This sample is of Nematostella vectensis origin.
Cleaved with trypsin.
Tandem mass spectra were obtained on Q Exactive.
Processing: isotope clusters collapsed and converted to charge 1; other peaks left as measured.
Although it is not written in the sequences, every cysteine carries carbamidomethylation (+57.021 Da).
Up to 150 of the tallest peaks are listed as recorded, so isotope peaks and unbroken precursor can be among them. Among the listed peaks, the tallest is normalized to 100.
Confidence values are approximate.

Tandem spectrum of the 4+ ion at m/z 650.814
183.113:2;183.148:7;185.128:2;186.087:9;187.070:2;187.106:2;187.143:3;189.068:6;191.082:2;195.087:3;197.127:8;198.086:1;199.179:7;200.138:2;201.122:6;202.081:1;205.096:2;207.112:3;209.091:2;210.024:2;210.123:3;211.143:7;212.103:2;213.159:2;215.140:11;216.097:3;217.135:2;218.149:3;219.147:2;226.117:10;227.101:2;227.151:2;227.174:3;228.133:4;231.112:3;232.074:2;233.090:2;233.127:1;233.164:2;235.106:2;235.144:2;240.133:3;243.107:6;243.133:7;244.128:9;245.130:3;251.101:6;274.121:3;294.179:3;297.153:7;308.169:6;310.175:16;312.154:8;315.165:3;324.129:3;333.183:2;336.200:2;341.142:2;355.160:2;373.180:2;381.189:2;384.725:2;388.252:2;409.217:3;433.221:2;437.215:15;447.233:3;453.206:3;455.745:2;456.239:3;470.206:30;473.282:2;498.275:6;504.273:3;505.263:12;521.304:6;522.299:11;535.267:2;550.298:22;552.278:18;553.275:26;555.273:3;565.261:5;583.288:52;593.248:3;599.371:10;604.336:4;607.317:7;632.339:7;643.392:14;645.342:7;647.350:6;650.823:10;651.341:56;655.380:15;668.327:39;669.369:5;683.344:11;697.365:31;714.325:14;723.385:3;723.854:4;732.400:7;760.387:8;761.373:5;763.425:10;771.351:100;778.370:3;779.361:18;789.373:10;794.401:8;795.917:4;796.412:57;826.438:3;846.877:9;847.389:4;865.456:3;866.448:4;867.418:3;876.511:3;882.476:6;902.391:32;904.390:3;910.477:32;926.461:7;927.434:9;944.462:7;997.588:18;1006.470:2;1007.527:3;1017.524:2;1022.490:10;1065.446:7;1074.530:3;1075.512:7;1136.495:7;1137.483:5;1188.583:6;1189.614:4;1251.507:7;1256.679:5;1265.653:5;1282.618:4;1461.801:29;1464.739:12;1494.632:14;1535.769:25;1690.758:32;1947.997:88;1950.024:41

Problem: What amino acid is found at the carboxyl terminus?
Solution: That is lysine (K).

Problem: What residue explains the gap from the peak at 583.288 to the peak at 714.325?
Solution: The separation is 131.037, consistent with methionine (M) at residue mass 131.040.

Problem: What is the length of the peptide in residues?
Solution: 22 amino acid residues.

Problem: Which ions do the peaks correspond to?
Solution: 310.175: y2 | 470.206: y3 | 583.288: y4 | 714.325: y5 | 771.351: y6 | 902.391: y7 | 1065.446: y8 | 1136.495: y9 | 1251.507: y10 | 1494.632: y12 | 1690.758: y14 | 243.133: b2 | 437.215: b4 | 550.298: b5 | 697.365: b6 | 910.477: b8 | 455.745: b8^2+ | 1007.527: b9 | 504.273: b9^2+ | 1464.739: b13 | 1535.769: b14 | 447.233: b8-NH3^2+ | 215.140: a2 | 409.217: a4 | 522.299: a5 | 669.369: a6 | 882.476: a8 | 867.418: parent^3+ | 308.169: internal-GHI | 312.154: internal-PVD | 315.165: internal-KDA | 324.129: internal-EGH | 555.273: internal-PVDKD

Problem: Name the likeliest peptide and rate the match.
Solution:
1) LEGHIFVNPVDKDAYMGMLCYK: 99%

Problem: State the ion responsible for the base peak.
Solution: Ion y6 is the peak at m/z 771.351: the last 6 residues (GMLCYK), charge 1+.

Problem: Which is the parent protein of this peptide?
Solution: Xylulose kinase (NEMVEDRAFT_v1g179731, A7RMC9), residues 312 to 333.